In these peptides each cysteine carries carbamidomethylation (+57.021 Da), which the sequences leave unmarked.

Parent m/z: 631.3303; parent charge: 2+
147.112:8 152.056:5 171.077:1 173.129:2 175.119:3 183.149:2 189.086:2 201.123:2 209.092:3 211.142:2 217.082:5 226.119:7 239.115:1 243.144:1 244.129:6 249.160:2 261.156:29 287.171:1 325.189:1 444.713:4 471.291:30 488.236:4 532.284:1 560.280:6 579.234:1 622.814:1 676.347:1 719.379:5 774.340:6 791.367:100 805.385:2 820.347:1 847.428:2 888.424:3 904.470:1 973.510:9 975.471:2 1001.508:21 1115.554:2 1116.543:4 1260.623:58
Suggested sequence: REVFSGDPINK [0.99]
Mods: none
Formula: C55H88N16O18
Calculated mass: 1260.6463 Da
Error: -0.2 ppm
Bond coverage: 6 of 10
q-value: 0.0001
From protein: HEAT repeat-containing protein 1 homolog (toe-1, Q23495)
Location: 506-516
Species: Caenorhabditis elegans
Peak annotations:
- 791.367: b7
- 471.291: y4
- 261.156: y2
- 1001.508: b9
- 973.510: a9
- 147.112: y1
- 244.129: y2-NH3
- 774.340: b7-NH3
- 444.713: b8^2+
- 888.424: b8
- 183.149: internal PI-CO
- 1115.554: b10
- 211.142: internal PI
- 325.189: internal PIN
- 676.347: b6
- 243.144: y2-H2O
- 622.814: p-NH3^2+
- 532.284: b4

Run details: Organism of origin: Caenorhabditis elegans. The sample: material: whole worm lysate, RNA bait pulldown; time: gravid adult; medium: NGM plates with E. coli HB101. Digested with trypsin. MS used: Q Exactive. Fragments with a clear isotope pattern were recalculated as singly charged ions.